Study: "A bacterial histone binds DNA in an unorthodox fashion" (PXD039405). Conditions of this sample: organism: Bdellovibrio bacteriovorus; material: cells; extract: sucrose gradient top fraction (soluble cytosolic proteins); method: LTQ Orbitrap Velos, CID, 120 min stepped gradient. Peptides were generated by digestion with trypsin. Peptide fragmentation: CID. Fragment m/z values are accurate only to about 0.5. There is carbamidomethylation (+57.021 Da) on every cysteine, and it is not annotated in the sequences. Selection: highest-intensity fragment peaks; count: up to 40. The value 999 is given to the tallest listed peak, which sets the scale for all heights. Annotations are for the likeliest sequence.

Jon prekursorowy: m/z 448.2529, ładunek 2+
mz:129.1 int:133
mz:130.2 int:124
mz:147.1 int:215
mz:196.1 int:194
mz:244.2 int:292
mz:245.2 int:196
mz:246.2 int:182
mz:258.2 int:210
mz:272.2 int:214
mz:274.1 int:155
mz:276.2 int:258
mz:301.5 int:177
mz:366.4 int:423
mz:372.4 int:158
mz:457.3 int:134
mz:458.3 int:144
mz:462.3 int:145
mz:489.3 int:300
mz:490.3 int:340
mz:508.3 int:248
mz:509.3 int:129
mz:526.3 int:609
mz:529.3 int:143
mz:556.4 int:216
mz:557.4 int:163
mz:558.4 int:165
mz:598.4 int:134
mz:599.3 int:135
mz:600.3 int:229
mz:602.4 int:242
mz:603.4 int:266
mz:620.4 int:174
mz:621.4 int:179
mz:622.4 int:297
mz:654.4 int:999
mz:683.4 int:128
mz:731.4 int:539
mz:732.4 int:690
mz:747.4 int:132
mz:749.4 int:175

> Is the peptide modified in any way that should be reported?
No reportable modification.

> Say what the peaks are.
147.1 [y1 +K]; 276.2 [y2 +E]; 526.3 [y4 +HL]; 654.4 [y6 +GA]; 620.4 [b6]; 749.4 [b7 +E]; 129.1 [y1-H2O]; 508.3 [y4-H2O]; 489.3 [b5-H2O]; 490.3 [b5-NH3]; 602.4 [b6-H2O]; 603.4 [b6-NH3]; 731.4 [b7-H2O]; 732.4 [b7-NH3]

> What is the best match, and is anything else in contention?
QLGAHLEK, probability 95%

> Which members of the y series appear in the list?
y1, y2, y4 and y6.

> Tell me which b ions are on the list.
b6 and b7.

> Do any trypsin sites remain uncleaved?
Zero.